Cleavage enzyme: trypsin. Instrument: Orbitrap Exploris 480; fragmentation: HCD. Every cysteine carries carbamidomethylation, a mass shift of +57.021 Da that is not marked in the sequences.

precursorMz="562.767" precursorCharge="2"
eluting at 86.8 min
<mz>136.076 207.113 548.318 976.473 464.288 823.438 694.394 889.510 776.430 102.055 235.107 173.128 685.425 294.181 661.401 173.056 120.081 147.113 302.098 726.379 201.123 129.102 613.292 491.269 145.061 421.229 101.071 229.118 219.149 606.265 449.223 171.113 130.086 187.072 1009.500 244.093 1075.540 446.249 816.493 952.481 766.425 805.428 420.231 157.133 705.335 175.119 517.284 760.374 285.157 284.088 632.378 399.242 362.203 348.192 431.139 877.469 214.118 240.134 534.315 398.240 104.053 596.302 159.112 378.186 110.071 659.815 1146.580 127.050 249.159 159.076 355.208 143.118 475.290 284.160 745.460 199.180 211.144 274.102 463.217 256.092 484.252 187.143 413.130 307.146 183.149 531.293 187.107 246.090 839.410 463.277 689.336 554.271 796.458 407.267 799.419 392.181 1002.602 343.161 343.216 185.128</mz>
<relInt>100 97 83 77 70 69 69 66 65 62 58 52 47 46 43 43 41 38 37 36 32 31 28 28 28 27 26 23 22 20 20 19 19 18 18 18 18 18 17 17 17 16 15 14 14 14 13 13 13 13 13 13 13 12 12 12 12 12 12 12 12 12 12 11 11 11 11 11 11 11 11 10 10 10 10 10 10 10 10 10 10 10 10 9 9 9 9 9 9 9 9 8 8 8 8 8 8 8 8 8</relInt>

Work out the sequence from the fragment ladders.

Precursor record: m/z 562.767 | charge 2+ | neutral mass 1123.519 Da.

With water plus a proton (19.018) as the starting point, the y ladder from the C-terminus reads:
y1 147.113: +128.095 = K
y2 294.181: +147.068 = F
y3 407.267: +113.086 = L/I
y4 464.288: +57.021 = G
y6 694.394: +230.106 = a gap, perhaps E + T, or M + V
y7 823.438: +129.044 = E
y8 952.481: +129.043 = E
y9 1009.500: +57.019 = G
Taking the last y ion from MH+ leaves 115.03 = a mass that would fit D

b ladder from the N-terminus, baseline proton = 1.007:
b2 173.056: +172.049 = a gap, perhaps D + G
b3 302.098: +129.042 = E
b4 431.139: +129.041 = E

Combined: <gap 115.03>GEE<gap 230.106>GLFK. These steps give only the mass of each gap. L stands for leucine or isoleucine, which have the same mass.

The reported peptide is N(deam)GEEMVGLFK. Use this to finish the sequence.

The gap of 115.03 is N(deam), calculated 115.027.
The gap of 230.106 is MV, calculated 230.109.
Whole peptide: calculated 1123.522 Da, measured 1123.519.

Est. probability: 99%
Matched peaks:
  147.113 y1
  294.181 y2
  407.267 y3
  464.288 y4
  694.394 y6
  823.438 y7
  952.481 y8
  1009.500 y9
  173.056 b2
  302.098 b3
  431.139 b4
  129.102 y1-18
  130.086 y1-17
  805.428 y7-18
  284.088 b3-18
  413.130 b4-18
  145.061 a2
  274.102 a3
  102.055 imm E
  104.053 imm M
  120.081 imm F